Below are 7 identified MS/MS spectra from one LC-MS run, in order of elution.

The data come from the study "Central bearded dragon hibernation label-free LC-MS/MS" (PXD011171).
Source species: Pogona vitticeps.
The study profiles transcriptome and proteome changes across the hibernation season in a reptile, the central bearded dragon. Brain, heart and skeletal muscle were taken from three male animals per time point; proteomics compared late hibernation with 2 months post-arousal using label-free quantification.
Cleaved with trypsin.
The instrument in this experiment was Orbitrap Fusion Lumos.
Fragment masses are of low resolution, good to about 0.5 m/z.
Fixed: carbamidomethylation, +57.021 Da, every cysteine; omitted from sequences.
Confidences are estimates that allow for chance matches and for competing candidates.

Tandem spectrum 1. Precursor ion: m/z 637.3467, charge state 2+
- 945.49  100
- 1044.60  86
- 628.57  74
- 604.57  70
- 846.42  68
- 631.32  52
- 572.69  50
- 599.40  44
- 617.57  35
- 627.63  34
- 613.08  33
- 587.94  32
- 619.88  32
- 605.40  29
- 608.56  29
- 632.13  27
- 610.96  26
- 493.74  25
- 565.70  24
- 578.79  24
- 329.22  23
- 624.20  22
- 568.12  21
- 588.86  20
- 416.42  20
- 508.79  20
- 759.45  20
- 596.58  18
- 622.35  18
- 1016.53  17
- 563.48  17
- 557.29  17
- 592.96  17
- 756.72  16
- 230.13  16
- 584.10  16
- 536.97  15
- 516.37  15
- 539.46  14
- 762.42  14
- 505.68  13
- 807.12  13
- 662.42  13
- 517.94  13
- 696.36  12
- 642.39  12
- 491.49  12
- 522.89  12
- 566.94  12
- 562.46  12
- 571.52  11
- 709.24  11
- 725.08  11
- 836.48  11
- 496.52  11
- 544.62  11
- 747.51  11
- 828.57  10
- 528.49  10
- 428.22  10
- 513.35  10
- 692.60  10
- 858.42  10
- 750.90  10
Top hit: TKVVSQSQPGSR
Est. probability: 99%
Assigned peaks:
- b2, 230.13
- b3, 329.22
- b4, 428.22
- y10++, 522.89
- parent-H2O++, 628.57
- y6, 631.32
- y6 isotope, 632.13
- y7, 759.45
- y8, 846.42
- b8, 858.42
- y9, 945.49
- y10, 1044.60

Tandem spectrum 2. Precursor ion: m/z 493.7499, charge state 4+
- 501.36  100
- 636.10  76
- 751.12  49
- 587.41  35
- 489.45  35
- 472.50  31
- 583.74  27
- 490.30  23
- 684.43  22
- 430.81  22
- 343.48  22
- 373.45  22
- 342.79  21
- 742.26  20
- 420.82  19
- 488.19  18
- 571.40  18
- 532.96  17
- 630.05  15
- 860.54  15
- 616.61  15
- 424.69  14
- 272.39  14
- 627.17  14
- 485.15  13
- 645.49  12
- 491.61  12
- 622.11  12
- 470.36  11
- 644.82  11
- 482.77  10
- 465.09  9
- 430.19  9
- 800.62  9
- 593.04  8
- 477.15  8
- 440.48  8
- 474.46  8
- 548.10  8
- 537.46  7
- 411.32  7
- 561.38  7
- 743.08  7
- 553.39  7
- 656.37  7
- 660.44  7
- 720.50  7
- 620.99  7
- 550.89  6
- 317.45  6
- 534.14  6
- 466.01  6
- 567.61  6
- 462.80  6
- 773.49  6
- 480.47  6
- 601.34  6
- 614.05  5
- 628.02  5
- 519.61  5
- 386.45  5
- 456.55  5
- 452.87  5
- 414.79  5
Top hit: CSERRRPATSSPDVTPR
Est. probability: 99%
Assigned peaks:
- y2, 272.39
- y6++, 342.79
- y3, 373.45
- y8++, 430.19
- y4, 472.50
- y9++, 480.47
- parent-H2O++++, 489.45
- b13+++, 501.36
- y14+++, 532.96
- y5, 587.41
- b11-H2O++, 636.10
- b11++, 644.82
- y6, 684.43
- y13++, 720.50
- b13++, 751.12
- b14++, 800.62

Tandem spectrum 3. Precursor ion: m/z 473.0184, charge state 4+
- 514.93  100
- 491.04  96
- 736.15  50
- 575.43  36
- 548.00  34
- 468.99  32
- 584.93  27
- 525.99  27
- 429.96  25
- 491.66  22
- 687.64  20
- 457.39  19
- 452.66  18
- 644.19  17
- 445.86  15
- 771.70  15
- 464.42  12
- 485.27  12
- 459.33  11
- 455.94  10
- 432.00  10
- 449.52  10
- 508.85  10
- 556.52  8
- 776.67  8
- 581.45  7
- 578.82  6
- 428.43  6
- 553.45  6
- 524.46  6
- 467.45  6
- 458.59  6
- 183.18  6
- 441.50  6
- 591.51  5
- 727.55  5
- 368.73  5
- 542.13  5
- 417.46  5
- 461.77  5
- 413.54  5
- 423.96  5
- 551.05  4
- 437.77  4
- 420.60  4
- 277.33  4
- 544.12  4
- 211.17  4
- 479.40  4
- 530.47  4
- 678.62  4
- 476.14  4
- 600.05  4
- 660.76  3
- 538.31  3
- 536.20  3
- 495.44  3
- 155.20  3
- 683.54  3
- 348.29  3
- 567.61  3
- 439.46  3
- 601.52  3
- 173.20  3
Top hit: M[Oxidation]TVAPSHVVRKNPPLAR
Est. probability: 99%
Assigned peaks:
- b3, 348.29
- y11+++, 429.96
- y13+++, 491.04
- y14+++, 514.93
- y9++, 525.99
- b10++ or y15+++, 548.00
- y5, 553.45
- y10++, 575.43
- y11++, 644.19
- y12++, 687.64
- y13++, 736.15
- y14++, 771.70

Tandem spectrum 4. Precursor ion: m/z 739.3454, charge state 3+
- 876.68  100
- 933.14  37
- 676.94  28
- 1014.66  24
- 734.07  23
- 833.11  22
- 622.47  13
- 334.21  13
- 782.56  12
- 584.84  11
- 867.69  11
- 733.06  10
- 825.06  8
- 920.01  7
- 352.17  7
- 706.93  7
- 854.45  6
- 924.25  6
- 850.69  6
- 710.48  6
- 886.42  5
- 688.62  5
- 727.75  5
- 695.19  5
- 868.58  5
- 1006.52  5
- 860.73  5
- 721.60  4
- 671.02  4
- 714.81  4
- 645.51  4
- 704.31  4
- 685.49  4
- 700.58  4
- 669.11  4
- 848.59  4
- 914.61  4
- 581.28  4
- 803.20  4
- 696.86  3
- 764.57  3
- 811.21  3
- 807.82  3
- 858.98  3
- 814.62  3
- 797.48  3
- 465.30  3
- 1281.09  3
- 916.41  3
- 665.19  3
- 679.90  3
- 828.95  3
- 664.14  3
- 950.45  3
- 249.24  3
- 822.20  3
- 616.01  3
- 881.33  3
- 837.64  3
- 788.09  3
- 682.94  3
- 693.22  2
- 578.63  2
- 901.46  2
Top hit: STYISTCNKGVSSPERCNR
Est. probability: 99%
Assigned peaks:
- b3-H2O, 334.21
- b3, 352.17
- b4, 465.30
- y10++, 581.28
- y15+++, 584.84
- y16+++, 622.47
- y11++, 645.51
- y17+++, 676.94
- b14-H2O++, 733.06
- y13++, 782.56
- y14++, 833.11
- y15-H2O++, 867.69
- y15++, 876.68
- y16++, 933.14
- y17++, 1014.66

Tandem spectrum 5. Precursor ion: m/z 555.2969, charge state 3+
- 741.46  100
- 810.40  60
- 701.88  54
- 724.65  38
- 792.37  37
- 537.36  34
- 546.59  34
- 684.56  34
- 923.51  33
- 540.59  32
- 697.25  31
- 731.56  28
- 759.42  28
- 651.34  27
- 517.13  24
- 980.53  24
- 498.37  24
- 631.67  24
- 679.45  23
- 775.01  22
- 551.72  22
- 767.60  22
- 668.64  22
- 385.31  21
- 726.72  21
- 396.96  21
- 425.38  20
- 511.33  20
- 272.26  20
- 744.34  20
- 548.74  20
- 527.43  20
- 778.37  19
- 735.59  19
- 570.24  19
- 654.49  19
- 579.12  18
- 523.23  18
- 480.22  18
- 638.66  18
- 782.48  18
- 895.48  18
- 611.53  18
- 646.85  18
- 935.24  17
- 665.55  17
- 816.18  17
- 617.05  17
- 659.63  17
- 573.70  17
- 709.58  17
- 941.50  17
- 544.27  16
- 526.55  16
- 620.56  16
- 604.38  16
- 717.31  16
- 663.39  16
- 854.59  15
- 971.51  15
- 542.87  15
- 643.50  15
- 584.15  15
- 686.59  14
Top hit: TYRSGGTSLGEGLLPR
Est. probability: 99%
Assigned peaks:
- y2, 272.26
- y3, 385.31
- y4, 498.37
- y5-H2O, 537.36
- y12++, 579.12
- y6, 684.56
- b14++, 697.25
- y7, 741.46
- b8-H2O, 792.37
- b8, 810.40
- y8, 854.59
- b9, 923.51
- y9, 941.50
- b10, 980.53

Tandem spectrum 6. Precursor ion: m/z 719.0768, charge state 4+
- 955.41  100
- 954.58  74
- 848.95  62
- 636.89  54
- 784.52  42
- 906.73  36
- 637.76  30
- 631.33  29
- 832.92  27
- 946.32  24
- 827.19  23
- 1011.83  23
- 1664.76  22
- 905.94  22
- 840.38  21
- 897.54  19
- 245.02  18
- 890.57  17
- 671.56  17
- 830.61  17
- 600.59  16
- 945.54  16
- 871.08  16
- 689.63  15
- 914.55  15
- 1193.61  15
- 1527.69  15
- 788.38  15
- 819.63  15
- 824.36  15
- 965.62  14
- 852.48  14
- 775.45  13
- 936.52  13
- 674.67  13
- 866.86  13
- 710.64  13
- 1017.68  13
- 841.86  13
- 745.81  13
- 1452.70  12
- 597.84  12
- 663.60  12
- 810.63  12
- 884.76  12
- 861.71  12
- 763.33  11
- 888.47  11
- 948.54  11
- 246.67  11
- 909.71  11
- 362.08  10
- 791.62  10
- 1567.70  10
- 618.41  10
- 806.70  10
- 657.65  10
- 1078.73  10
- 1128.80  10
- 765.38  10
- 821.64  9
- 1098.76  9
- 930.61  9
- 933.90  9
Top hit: ASVCAEAYNPDEEEDDIESRVIHPK
Est. probability: 90%
Assigned peaks:
- b6, 618.41
- y16+++, 636.89
- y21+++ or y7-NH3, 819.63
- a8, 824.36
- b8, 852.48
- y15++ or y23+++, 905.94
- y8-NH3 or b9-H2O, 948.54
- y16++, 954.58
- y8, 965.62
- y17++, 1011.83
- y9, 1078.73
- y19++, 1128.80
- y10, 1193.61

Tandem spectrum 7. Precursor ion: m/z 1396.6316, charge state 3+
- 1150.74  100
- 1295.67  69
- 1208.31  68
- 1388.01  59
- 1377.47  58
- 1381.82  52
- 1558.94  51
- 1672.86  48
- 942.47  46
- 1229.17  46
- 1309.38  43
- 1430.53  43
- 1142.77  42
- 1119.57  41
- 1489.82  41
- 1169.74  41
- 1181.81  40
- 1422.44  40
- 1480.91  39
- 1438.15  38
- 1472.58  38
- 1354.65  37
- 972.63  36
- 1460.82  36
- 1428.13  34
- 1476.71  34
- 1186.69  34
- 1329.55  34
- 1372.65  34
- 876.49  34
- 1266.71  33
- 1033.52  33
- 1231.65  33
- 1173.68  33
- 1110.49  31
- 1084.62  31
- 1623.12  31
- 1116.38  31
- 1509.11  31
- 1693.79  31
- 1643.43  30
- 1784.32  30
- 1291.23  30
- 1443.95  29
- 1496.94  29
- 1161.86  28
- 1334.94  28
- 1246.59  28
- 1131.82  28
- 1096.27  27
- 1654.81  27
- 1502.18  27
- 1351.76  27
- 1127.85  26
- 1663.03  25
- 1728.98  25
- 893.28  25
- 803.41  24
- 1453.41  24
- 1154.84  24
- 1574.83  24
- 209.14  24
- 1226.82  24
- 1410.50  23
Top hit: HAYTEELGAVGGACLEDDTSTSRLDEDSEHPPMILRTD
Est. probability: 90%
Assigned peaks:
- b2, 209.14
- y8, 942.47
- b9, 972.63
- b11-H2O, 1110.49
- y20++, 1150.74
- y21++, 1208.31
- b34+++, 1229.17
- b35+++, 1266.71
- y11, 1295.67
- y12, 1410.50
- y26++, 1502.18
- y28++, 1558.94
- y14, 1654.81
- y31++, 1672.86